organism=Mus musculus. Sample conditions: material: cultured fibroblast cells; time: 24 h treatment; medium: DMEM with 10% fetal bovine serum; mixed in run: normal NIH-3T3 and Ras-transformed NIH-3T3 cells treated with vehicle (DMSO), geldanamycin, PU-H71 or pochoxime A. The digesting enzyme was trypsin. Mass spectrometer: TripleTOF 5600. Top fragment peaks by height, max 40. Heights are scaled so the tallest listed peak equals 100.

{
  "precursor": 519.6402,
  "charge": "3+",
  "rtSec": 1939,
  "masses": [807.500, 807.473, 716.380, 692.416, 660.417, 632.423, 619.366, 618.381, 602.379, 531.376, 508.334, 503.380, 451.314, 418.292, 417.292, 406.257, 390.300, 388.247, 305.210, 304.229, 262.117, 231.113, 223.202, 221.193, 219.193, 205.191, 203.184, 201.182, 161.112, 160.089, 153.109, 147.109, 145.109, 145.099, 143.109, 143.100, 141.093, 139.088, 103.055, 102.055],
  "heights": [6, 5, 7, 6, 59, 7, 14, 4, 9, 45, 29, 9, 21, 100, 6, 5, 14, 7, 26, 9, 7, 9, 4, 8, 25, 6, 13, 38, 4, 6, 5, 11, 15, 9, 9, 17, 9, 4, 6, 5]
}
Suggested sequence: (itraq8)-LLEFNQGK(itraq8)
How sure: firm
PTMs: an iTRAQ 8-plex tag on the N-terminus and an iTRAQ 8-plex tag on K8
Chemical formula: C57[13C]14H117N17[15N]2O19
Calculated monoisotopic mass: 1555.9184 Da
Precursor mass error: -12.6 ppm
Intensity explained: 57%
Species: Mus musculus
Precursor neutral mass: 1555.899 Da
Order not fixed by the main ion series: F4-Q6
Marked peaks:
m/z 102.06: imm. E
m/z 262.12: internal FN
m/z 305.21: intact tag
m/z 390.30: a1
m/z 418.29: b1
m/z 451.31: y1
m/z 503.38: a2
m/z 508.33: y2
m/z 531.38: b2
m/z 618.38: y3-H2O
m/z 619.37: y3-NH3
m/z 632.42: a3
m/z 660.42: b3